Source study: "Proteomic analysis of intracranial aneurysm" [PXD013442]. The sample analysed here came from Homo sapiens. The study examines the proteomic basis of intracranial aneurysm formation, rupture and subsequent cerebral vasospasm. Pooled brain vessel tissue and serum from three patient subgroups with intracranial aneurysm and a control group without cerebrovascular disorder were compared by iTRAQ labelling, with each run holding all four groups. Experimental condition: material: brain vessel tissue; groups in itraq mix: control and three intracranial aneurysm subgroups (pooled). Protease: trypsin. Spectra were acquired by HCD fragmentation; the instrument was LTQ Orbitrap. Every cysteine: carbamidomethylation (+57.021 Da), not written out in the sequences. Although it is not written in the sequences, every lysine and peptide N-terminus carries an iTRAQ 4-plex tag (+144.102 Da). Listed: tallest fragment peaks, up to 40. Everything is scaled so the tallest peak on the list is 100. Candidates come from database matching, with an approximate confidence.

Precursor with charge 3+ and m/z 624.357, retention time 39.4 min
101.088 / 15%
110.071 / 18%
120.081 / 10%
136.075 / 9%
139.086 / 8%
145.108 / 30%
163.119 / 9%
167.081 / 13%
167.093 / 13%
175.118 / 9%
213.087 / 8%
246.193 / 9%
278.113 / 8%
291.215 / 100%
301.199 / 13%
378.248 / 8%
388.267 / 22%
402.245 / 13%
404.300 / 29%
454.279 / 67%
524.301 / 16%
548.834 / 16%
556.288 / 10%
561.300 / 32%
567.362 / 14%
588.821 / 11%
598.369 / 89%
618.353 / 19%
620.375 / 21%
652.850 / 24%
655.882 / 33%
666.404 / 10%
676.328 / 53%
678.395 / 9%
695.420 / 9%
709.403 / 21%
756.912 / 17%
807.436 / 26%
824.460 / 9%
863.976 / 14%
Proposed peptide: LTSDDVKEQIYK (secure)
Mods: only the fixed ones | Molecular formula: C75[13C]9H139N18[15N]3O26 | Cleavages seen: 10 of 11 | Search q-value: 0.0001 | From protein: Small ribosomal subunit protein uS15 (RPS13, P62277) | Organism: Homo sapiens | Residues whose order the peaks leave open: S3-D4
Fragment assignments:
mz,ion
291.215,y1
598.369,y7^2
454.279,y2
676.328,b5
655.882,y8^2
561.300,b4
145.108,tag ion
807.436,y11^2
652.850,b9^2
618.353,p-18^3
756.912,y10^2
524.301,b7^2
548.834,y6^2
567.362,y3
402.245,int. KE
588.821,b8^2
678.395,y4-17
136.075,imm(Y)
695.420,y4
824.460,y5